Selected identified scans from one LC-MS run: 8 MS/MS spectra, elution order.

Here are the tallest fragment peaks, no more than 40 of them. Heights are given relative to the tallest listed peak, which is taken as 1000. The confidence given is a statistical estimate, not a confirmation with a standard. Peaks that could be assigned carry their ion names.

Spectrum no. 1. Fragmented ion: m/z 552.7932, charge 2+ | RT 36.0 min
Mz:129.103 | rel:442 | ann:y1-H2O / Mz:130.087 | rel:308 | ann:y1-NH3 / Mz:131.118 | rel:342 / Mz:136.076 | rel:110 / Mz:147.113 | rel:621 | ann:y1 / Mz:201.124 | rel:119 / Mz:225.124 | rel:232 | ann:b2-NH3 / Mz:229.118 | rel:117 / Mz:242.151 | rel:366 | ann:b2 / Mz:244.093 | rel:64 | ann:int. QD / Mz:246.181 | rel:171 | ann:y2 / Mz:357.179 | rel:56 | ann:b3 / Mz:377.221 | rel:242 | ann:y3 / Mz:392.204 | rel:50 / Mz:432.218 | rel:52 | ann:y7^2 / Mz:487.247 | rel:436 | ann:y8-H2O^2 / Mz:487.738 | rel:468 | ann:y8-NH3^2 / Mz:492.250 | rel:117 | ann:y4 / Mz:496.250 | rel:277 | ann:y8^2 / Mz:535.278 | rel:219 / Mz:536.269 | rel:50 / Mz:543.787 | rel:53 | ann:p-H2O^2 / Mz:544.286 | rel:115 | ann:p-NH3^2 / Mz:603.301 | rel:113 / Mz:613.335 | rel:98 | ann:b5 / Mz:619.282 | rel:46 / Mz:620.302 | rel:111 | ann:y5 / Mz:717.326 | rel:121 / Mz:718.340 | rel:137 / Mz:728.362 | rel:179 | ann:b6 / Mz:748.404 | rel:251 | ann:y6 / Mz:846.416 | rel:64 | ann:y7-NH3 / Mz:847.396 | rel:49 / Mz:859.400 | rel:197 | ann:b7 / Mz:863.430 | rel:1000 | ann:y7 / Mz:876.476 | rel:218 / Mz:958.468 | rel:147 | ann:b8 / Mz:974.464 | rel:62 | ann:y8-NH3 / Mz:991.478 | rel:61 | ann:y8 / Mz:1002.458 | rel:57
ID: LQDKQN[Deamidated]MVK (99%)
PTMs: deamidation on N6
Calculated monoisotopic mass: 1103.5645 Da
Bond coverage: 8 of 8
From protein: Sorting nexin-9 (SNX9, Q9Y5X1)
Organism: Homo sapiens

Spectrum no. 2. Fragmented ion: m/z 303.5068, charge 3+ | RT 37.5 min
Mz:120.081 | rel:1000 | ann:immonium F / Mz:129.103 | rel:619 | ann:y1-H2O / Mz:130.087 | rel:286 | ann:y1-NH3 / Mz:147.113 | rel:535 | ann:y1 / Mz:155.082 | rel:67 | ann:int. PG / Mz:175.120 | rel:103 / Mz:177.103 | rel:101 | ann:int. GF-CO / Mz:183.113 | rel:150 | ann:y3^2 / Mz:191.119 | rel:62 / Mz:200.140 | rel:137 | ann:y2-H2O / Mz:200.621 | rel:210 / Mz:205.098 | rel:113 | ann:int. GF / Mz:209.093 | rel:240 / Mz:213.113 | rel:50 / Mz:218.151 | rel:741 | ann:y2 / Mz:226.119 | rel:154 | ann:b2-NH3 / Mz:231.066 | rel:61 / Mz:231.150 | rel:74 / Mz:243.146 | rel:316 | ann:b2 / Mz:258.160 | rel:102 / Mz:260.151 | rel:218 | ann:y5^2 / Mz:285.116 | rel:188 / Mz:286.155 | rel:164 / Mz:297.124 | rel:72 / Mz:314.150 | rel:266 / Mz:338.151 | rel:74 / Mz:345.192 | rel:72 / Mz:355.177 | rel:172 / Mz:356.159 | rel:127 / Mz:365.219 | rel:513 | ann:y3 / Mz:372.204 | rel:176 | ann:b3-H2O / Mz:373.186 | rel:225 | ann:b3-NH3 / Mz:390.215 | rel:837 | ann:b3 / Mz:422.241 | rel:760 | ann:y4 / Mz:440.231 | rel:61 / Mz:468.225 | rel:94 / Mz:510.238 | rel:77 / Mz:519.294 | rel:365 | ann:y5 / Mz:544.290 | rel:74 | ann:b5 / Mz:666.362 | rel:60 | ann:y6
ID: NKFPGFAK (99%)
PTMs: none
Calculated monoisotopic mass: 907.4916 Da
Bond coverage: 6 of 7
From protein: Sorting nexin-9 (SNX9, Q9Y5X1)
Organism: Homo sapiens

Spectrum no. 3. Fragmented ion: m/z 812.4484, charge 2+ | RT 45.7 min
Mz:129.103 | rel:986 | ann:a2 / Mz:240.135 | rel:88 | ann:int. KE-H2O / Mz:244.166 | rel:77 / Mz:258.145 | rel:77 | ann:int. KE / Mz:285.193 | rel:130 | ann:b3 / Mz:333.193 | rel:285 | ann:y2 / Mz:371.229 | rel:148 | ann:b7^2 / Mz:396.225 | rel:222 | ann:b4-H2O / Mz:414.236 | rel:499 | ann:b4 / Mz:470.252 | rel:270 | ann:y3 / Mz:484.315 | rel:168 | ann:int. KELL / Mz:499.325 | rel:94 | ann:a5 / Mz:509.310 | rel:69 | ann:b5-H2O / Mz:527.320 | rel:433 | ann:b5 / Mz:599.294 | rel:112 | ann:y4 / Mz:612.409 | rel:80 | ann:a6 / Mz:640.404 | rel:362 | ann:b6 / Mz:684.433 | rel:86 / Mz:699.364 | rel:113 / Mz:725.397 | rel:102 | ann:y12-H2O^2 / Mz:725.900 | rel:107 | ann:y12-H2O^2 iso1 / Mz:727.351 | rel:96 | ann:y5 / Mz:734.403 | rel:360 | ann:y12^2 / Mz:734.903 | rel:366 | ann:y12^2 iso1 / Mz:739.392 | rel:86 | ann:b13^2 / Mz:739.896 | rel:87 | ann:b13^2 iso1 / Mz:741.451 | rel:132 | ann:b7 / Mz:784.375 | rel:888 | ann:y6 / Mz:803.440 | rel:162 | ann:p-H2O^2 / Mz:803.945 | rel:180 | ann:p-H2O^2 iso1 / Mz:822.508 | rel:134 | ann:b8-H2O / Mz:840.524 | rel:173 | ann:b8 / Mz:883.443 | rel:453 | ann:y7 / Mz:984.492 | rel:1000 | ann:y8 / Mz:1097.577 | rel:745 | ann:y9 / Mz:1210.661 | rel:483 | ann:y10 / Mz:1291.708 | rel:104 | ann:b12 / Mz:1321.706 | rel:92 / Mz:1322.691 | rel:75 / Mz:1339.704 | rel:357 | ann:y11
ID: GVKELLTVGQEHWK (99%)
PTMs: none
Calculated monoisotopic mass: 1622.8780 Da
Bond coverage: 12 of 13
From protein: Sorting nexin-9 (SNX9, Q9Y5X1)
Organism: Homo sapiens

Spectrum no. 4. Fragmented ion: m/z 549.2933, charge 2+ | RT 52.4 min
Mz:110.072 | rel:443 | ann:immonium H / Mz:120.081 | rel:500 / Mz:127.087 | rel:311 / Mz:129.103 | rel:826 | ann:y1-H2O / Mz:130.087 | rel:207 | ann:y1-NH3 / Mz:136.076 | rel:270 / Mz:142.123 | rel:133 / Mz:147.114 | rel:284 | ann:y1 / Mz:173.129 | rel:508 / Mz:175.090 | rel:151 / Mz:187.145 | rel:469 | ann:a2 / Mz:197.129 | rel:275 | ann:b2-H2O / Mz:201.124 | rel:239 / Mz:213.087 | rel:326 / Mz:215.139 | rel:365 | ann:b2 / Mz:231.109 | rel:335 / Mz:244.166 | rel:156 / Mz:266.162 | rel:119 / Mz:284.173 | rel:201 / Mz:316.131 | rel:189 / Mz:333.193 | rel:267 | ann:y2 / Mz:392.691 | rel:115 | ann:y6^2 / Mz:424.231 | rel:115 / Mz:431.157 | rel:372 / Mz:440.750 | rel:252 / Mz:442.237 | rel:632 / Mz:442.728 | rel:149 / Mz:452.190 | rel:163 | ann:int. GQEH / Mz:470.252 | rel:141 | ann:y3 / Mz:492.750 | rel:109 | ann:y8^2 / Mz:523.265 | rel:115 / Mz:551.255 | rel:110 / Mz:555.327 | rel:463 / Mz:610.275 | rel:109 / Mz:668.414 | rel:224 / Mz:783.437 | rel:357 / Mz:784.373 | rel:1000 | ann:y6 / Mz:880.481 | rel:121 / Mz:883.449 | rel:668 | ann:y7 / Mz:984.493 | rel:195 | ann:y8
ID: LTVGQEHWK (99%)
PTMs: none
Calculated monoisotopic mass: 1096.5665 Da
Bond coverage: 6 of 8
From protein: Sorting nexin-9 (SNX9, Q9Y5X1)
Organism: Homo sapiens

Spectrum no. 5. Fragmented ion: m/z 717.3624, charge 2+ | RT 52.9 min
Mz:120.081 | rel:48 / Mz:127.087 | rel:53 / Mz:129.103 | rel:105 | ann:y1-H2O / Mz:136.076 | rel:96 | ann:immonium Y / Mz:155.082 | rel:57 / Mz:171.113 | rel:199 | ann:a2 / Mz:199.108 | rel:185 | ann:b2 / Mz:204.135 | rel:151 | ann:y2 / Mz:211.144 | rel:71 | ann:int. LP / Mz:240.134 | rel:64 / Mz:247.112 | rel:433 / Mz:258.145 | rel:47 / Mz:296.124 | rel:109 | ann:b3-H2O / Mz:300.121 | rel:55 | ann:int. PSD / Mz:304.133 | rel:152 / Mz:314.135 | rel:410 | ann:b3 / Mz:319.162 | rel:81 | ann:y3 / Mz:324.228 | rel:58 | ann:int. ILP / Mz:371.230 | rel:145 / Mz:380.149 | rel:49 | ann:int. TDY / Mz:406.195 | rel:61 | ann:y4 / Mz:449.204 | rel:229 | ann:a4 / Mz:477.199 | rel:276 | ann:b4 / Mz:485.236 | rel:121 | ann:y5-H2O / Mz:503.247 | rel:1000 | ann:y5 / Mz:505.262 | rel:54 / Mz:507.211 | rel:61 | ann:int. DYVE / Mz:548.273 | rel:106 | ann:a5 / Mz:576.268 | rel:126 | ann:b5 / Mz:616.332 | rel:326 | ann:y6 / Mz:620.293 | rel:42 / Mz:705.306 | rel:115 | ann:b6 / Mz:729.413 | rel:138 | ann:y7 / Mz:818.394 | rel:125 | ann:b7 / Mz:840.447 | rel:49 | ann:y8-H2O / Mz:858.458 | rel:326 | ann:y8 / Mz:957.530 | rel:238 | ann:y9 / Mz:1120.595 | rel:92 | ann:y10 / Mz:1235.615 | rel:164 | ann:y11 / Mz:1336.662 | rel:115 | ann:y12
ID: PTDYVEILPSDGK (99%)
PTMs: none
Calculated monoisotopic mass: 1432.7086 Da
Bond coverage: 11 of 12
From protein: Sorting nexin-9 (SNX9, Q9Y5X1)
Organism: Homo sapiens

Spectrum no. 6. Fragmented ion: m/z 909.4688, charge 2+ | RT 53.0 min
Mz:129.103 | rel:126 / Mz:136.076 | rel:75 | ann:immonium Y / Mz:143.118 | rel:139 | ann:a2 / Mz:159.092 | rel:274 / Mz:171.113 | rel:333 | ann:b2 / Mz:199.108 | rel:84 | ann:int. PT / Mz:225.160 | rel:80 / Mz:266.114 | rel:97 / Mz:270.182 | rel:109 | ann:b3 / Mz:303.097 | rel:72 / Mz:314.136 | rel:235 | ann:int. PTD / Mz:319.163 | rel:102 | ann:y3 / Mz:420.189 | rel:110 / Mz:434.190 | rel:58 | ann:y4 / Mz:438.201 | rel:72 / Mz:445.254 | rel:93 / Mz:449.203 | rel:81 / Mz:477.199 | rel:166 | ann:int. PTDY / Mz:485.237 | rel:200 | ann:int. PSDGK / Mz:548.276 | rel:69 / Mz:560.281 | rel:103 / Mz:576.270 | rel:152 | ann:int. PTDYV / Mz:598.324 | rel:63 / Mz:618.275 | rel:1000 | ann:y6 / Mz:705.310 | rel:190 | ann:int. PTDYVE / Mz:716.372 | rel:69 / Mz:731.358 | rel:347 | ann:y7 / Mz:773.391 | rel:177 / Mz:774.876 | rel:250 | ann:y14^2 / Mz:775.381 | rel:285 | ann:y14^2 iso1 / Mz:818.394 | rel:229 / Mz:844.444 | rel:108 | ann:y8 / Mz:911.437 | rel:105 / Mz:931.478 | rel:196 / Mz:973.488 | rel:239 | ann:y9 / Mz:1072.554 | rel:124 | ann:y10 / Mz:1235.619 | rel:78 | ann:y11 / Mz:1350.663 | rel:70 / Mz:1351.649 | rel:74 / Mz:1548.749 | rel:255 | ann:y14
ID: GLVPTDYVEILPSDGKD (99%)
PTMs: none
Calculated monoisotopic mass: 1816.9095 Da
Bond coverage: 10 of 16
From protein: Sorting nexin-9 (SNX9, Q9Y5X1)
Organism: Homo sapiens

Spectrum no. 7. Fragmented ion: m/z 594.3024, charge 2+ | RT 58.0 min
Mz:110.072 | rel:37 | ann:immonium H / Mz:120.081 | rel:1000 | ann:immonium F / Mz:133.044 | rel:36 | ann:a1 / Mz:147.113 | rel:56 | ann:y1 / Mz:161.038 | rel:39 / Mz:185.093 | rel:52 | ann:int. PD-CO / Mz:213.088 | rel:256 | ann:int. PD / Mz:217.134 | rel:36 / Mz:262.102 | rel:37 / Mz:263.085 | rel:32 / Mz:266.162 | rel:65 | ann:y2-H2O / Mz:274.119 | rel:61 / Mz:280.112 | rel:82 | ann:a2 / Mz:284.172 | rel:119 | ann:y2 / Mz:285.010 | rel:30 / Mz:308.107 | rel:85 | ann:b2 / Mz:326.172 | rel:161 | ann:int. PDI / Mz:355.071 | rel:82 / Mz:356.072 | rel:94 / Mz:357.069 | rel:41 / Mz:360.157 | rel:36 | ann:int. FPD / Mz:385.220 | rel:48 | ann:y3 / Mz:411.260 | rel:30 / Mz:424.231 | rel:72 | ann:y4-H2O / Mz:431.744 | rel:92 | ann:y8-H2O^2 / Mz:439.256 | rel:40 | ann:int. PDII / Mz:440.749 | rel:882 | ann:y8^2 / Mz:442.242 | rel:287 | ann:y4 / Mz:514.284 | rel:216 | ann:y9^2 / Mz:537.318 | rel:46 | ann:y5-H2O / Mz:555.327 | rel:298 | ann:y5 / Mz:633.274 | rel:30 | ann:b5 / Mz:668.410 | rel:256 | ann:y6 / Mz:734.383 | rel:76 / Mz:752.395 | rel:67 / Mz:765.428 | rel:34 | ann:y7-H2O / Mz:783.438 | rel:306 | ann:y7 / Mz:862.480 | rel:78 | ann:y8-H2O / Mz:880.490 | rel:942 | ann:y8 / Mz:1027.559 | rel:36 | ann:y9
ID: C[Carbamidomethyl]FPDIIGTHK (99%)
PTMs: carbamidomethylation on C1
Calculated monoisotopic mass: 1186.5805 Da
Bond coverage: 9 of 9
From protein: Sorting nexin-9 (SNX9, Q9Y5X1)
Organism: Homo sapiens

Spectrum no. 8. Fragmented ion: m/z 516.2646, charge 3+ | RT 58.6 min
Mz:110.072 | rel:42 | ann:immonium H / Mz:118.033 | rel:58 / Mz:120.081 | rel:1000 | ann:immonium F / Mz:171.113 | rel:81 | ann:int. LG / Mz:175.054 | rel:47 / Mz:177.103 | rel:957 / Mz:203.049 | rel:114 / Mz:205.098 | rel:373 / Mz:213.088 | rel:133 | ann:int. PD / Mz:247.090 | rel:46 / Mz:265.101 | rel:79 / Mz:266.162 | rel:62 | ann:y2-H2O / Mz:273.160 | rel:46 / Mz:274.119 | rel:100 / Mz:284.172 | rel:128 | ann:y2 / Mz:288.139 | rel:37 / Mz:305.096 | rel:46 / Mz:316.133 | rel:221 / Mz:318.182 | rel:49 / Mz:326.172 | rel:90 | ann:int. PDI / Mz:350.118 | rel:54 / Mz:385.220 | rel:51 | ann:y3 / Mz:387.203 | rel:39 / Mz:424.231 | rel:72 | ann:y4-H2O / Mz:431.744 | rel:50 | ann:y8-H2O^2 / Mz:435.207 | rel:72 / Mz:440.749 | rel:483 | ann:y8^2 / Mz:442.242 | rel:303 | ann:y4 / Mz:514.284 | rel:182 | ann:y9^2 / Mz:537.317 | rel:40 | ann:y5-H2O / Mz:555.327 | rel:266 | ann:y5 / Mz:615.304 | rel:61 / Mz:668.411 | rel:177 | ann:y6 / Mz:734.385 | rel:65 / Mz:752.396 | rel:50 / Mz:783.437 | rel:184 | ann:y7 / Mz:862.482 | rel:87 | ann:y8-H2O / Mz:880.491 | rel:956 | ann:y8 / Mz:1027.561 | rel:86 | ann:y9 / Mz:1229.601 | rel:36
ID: [Acetyl]-FLGC[Carbamidomethyl]FPDIIGTHK (99%)
PTMs: acetylation on the N-terminus and carbamidomethylation on C4
Calculated monoisotopic mass: 1545.7650 Da
Bond coverage: 8 of 12
From protein: Sorting nexin-9 (SNX9, Q9Y5X1)
Organism: Homo sapiens

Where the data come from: Derived from Homo sapiens. Ion dissociation was performed by HCD.